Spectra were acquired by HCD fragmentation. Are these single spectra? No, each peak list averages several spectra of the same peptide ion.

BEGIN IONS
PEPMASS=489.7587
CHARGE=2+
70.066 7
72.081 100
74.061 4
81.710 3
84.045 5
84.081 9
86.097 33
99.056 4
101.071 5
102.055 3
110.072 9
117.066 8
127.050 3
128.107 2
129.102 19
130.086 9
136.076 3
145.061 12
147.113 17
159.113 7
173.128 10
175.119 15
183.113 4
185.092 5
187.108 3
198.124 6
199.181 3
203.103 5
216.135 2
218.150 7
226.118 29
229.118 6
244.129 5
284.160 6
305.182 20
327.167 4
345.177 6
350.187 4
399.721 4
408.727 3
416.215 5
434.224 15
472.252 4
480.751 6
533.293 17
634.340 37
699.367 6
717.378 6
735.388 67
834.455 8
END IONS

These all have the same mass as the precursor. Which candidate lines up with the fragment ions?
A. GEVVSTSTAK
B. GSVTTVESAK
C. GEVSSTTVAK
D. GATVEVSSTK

B, peptide GSVTTVESAK.

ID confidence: 99%
Peak annotations: imm V = 72.081, imm T = 74.061, imm E-H2O = 84.045, imm K-NH3 = 84.081, imm E = 102.055, a2 = 117.066, b2-H2O = 127.050, y1-H2O = 129.102, y1-NH3 = 130.086, b2 = 145.061, y1 = 147.113, internal SV-CO = 159.113, internal TT-H2O = 185.092, internal SV = 187.108, internal TT = 203.103, a3 = 216.135, y2 = 218.150, b3-H2O = 226.118, internal VE = 229.118, b3 = 244.129, y3 = 305.182, b4-H2O = 327.167, b4 = 345.177, y8-H2O++ = 408.727, y4-H2O = 416.215, y4 = 434.224, p-H2O++ = 480.751, y5 = 533.293, y6 = 634.340, y7-H2O = 717.378, y7 = 735.388, y8 = 834.455